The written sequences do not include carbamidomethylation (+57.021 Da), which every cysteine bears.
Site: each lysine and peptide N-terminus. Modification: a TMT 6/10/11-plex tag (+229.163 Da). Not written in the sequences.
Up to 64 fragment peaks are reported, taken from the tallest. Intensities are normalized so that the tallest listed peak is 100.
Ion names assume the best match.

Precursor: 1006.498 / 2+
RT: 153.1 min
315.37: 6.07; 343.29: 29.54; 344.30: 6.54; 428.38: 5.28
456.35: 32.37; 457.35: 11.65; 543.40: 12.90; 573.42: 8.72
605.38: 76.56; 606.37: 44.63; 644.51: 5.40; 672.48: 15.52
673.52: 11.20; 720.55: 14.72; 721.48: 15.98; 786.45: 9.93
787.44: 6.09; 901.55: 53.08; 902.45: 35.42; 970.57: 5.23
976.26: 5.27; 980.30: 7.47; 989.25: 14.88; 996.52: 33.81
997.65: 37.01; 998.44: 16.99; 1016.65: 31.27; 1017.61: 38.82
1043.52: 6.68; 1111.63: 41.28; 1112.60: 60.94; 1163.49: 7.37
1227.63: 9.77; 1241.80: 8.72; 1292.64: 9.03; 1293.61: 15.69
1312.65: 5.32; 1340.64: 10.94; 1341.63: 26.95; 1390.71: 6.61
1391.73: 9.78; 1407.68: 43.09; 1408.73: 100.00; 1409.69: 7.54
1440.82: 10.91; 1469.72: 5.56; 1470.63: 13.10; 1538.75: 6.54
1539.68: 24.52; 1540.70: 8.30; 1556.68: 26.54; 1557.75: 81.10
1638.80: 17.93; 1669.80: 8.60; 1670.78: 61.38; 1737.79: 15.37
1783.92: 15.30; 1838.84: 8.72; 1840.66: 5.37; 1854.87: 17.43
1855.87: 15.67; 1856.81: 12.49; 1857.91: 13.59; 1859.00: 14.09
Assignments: y5 (605.38), b6 (901.55), b10 (1407.68), y9 (1111.63), parent-H2O^2 (997.65), b6 M+1 (902.45), y8 (996.52), b2 (456.35), b7 (1016.65), b1 (343.29), y13 (1556.68), y13-NH3 (1539.68), b4 (672.48), y6 (720.55), b3 (543.40), y11 (1340.64), b5 (786.45), b9 (1292.64), y14 (1669.80), y13-NH3 M+1 (1540.70), b8 (1163.49), b10-NH3 (1390.71), b11 (1538.75), b5 M+1 (787.44), a1 (315.37), y12 (1469.72), a4 (644.51), a2 (428.38)
Peptide: LISENDDFEDMVVTR (prob. 0.99)
Theoretical neutral mass: 2010.9771 Da; Explained intensity: 45%; Bonds covered: 11 of 14; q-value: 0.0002; Protein's organism: Homo sapiens; Stretches of unproven order: V12-R15

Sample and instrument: Species: Homo sapiens. Digestion was done with trypsin. Recorded with CID fragmentation (instrument: Orbitrap Fusion Lumos). Fragment tolerance: 0.5 m/z.